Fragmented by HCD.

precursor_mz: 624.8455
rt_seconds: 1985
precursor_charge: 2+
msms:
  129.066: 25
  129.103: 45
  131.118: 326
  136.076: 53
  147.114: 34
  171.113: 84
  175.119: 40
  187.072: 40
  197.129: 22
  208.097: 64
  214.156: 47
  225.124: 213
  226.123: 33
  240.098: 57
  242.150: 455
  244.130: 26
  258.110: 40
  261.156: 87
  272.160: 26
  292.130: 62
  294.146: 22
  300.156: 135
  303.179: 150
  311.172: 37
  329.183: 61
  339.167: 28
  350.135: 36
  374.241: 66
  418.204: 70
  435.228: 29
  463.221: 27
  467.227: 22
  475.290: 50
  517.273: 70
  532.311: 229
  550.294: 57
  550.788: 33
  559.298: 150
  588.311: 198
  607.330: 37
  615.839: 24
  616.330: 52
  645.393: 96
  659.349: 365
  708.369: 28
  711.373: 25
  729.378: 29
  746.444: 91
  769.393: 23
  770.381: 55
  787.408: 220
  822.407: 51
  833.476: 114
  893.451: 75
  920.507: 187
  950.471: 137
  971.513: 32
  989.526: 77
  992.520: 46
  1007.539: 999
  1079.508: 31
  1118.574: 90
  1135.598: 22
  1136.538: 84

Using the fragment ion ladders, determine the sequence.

At charge 2+, a precursor m/z of 624.8455 gives a neutral mass of 1247.676 Da.

y series, read from the C-terminus, beginning at water plus a proton (19.018):
y1 147.114: +128.096 = K
y2 261.156: +114.042 = N
y3 374.241: +113.085 = L/I
y4 475.290: +101.049 = T
y5 532.311: +57.021 = G
y6 645.393: +113.082 = L/I
y7 746.444: +101.051 = T
y8 833.476: +87.032 = S
y9 920.507: +87.031 = S
y10 1007.539: +87.032 = S
y11 1135.598: +128.059 = Q
Remainder from the last y ion to MH+: 113.09 = L/I

The b series is read from the N-terminus and starts from a proton (1.007):
b2 242.150: +241.143 = a gap, perhaps L/I + Q
b3 329.183: +87.033 = S

The match is the peptide LQSSSTLGTLNK. Its calculated mass is 1247.672 Da. These steps cannot tell L from I.

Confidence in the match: 99%
Fragment assignments:
y1-H2O	129.10
y1	147.11
internal-LG	171.11
a2	214.16
b2-NH3	225.12
b2	242.15
y2-NH3	244.13
y2	261.16
internal-TLG	272.16
b3-H2O	311.17
b3	329.18
y3	374.24
y4	475.29
y5	532.31
y11-H2O++	559.30
prec-H2O++	615.84
prec-NH3++	616.33
y6	645.39
y7	746.44
y8	833.48
y9	920.51
b10-NH3	971.51
y10-H2O	989.53
y10	1007.54
y11-NH3	1118.57
y11	1135.60